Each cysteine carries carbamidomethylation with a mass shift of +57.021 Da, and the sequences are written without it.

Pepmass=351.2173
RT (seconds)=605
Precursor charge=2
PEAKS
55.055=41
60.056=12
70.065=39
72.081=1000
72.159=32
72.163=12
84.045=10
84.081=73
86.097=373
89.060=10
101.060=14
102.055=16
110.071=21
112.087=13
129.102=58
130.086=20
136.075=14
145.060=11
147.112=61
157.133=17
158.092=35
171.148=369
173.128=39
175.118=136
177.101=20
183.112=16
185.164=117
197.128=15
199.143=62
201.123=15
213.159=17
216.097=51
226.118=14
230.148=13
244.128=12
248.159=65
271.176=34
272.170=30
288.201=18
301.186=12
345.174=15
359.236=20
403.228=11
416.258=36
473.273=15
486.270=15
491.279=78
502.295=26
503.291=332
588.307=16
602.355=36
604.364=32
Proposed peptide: VVSGALR
Chance of being right: 99%
Close rivals: none found
Error: -4.5 ppm
Matched intensity: 71%
Source protein: Uncharacterized protein (NITMOv2_1154, A0A0K2G9G9)
Species: Nitrospira moscoviensis
Observed mass: 700.420 Da
Order not shown by the fragments: none
Assigned peaks: 72.081 -> Imm-V; 86.097 -> Imm-L/I; 112.087 -> Imm-R-NH3; 145.060 -> SG internal; 158.092 -> y1-NH3; 171.148 -> a2; 175.118 -> y1; 199.143 -> b2; 216.097 -> SGA internal; 226.118 -> VSG-H2O internal; 244.128 -> VSG internal; 271.176 -> y2-NH3; 288.201 -> y2; 359.236 -> y3; 416.258 -> y4; 503.291 -> y5; 602.355 -> y6

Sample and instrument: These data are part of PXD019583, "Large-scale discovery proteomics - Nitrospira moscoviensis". Organism of origin: Nitrospira moscoviensis. Conditions of this sample: run type: fraction series; strain: M-1; genome: NZ_CP011801.1; material: cells; medium: NOB mineral salts medium with nitrite; setting: membrane bioreactor, steady state; extract: soluble protein fraction, high pH reversed-phase fractionated; fraction: high pH fraction 8. Digestion was done with trypsin. Data acquired on Q Exactive.